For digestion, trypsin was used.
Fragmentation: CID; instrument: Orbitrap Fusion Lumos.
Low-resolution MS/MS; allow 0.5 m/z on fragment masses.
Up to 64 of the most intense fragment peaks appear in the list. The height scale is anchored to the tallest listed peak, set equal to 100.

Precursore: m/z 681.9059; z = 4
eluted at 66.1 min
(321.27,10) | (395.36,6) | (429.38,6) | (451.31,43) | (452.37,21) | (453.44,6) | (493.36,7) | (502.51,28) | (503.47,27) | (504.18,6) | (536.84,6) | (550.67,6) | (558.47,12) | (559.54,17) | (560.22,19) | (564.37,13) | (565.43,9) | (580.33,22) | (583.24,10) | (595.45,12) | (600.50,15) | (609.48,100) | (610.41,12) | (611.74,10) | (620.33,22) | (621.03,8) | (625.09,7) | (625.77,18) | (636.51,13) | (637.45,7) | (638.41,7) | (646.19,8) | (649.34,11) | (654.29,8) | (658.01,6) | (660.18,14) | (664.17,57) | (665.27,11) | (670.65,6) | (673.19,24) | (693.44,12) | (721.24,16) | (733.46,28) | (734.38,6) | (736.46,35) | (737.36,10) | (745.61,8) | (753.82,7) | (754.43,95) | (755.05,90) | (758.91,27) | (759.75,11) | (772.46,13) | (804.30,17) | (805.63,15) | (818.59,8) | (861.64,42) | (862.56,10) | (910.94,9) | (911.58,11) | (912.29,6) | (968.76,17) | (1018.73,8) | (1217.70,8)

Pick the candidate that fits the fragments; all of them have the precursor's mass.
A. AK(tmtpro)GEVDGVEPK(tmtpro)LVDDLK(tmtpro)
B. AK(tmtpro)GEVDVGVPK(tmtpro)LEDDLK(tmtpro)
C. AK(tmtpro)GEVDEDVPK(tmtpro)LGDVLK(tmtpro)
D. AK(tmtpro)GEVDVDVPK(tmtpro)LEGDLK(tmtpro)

D, that is, AK(tmtpro)GEVDVDVPK(tmtpro)LEGDLK(tmtpro). Looking at matched b and y ions, we get 13 for A, 13 for B, 13 for C and 24 for D.

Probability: 0.98
Identified fragments: b9(2+) (609.48); y8(2+) (754.43); b13(3+) (664.17); y1 (451.31); y10(2+) (861.64); y4 (736.46); b7(2+) (502.51); b16(3+) (758.91); b8(2+) (560.22); y12(2+) (968.76); y9(2+) (804.30); b15(3+) (721.24); b9-18(2+) (600.50); b5-17 (772.46); y2 (564.37); y4 13C (737.36); b11(3+) (583.24); y11(2+) (910.94); y12(3+) (646.19); b9 (1217.70); y8-18(2+) (745.61); b2 (504.18); b10(2+) (658.01); b5(2+) (395.36)